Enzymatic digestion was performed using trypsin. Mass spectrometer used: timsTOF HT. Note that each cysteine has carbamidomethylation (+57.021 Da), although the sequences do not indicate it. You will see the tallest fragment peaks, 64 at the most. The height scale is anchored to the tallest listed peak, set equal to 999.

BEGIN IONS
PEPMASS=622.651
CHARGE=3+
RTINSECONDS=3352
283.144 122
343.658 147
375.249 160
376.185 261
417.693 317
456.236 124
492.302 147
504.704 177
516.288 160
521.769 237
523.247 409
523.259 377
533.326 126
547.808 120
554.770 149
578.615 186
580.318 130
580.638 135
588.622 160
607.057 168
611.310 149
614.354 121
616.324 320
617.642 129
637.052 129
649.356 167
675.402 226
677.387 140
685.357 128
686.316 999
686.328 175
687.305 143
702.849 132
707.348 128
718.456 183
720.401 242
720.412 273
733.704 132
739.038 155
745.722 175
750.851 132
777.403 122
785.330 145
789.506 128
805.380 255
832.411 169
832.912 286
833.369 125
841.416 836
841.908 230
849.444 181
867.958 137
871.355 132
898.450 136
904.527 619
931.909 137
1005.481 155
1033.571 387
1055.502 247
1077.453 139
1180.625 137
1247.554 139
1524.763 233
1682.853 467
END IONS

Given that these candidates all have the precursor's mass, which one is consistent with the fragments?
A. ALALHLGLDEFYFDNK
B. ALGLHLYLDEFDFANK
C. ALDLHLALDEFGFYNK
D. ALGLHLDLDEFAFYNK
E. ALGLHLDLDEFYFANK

Final answer: A, ALALHLGLDEFYFDNK. The b and y ion matches total 12 for A, 2 for B, 1 for C, 3 for D and 3 for E.

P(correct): 99%
Labelled peaks: 343.658 y5(2+); 376.185 y3; 523.247 y4; 686.316 y5; 789.506 b8; 832.411 y14-H2O(2+); 832.912 y14-NH3(2+); 833.369 y6; 841.416 y14(2+); 904.527 b9; 1033.571 b10; 1077.453 y8; 1180.625 b11; 1247.554 y10